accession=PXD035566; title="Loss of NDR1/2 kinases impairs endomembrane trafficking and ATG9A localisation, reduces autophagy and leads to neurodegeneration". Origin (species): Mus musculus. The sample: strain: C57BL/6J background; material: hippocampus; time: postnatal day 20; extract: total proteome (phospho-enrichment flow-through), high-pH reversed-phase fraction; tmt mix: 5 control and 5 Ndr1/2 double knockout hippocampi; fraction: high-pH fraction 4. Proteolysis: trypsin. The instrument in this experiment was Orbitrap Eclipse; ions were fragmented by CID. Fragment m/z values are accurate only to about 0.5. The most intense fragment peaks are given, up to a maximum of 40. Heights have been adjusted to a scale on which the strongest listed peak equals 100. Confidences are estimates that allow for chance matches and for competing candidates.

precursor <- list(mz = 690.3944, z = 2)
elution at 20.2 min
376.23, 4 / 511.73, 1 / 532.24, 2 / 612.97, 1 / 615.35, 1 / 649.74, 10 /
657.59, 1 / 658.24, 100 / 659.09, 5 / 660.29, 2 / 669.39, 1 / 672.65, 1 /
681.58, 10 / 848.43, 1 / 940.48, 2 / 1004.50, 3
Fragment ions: 376.23 -> y1 +K[+229.1629] | 1004.50 -> b6 | 681.58 -> parent-18^2
Rank 1: [+229.1629]-REGM[+15.9949]ERK[+229.1629] - moderate, 75%; something unlisted - very low, 25%
Measured neutral mass: 1378.774 Da